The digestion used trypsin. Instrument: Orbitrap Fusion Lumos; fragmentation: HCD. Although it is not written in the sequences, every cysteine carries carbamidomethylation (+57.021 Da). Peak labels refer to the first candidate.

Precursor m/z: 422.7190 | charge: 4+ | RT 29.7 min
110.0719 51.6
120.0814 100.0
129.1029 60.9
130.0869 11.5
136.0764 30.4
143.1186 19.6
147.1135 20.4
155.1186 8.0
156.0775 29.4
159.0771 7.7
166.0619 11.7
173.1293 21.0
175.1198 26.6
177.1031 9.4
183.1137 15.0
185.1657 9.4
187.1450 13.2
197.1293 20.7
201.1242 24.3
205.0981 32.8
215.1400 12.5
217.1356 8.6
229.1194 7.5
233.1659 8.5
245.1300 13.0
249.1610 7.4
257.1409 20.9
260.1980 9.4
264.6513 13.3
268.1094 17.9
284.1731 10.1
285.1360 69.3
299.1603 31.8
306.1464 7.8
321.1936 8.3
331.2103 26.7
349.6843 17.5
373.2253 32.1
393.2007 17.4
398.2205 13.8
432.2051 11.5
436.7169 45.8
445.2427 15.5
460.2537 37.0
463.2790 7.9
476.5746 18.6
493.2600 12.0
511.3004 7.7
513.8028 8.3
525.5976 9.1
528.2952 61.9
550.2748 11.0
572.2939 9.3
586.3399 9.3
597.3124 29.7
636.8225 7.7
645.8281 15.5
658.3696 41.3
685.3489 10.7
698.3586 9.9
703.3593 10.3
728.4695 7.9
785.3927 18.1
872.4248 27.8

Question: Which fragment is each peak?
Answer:
175.1198 → y1 +R
331.2103 → y3 +GV
460.2537 → y4 +E
597.3124 → y5 +H
299.1603 → y5++
698.3586 → y6 +T
349.6843 → y6++
785.3927 → y7 +S
393.2007 → y7++
872.4248 → y8 +S
436.7169 → y8++
493.2600 → y9++ +L
572.2939 → y11++ +GT
645.8281 → y12++ +F
476.5746 → y13+++ +H
525.5976 → y14+++ +F
398.2205 → b3 +IFH
703.3593 → b6 +FGT
636.8225 → y12-H2O++
685.3489 → b6-H2O
233.1659 → a2
159.0771 → internal-GT
173.1293 → internal-LS-CO
177.1031 → internal-FG-CO
183.1137 → internal-LS-H2O
187.1450 → internal-TL-CO
197.1293 → internal-TL-H2O
201.1242 → internal-LS
205.0981 → internal-FG
215.1400 → internal-TL
257.1409 → internal-FH-CO
285.1360 → internal-FH
306.1464 → internal-FGT
432.2051 → internal-FHF
110.0719 → H immonium
120.0814 → F immonium

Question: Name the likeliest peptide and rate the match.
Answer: IFHFGTLSSTHEGVR
Certainty: 0.99
Next best: -

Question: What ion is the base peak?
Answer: At m/z 120.0814 the ion is F immonium, which denotes the immonium ion of phenylalanine.

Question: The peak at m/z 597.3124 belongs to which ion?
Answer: At m/z 597.3124: y5, corresponding to the last 5 residues (HEGVR), charge 1+.

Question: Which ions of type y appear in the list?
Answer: y1, y3, y4, y5, y6, y7, y8, y9, y11, y12, y13 and y14.

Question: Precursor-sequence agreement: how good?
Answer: Error -0.5 ppm vs. calculated m/z 422.7192.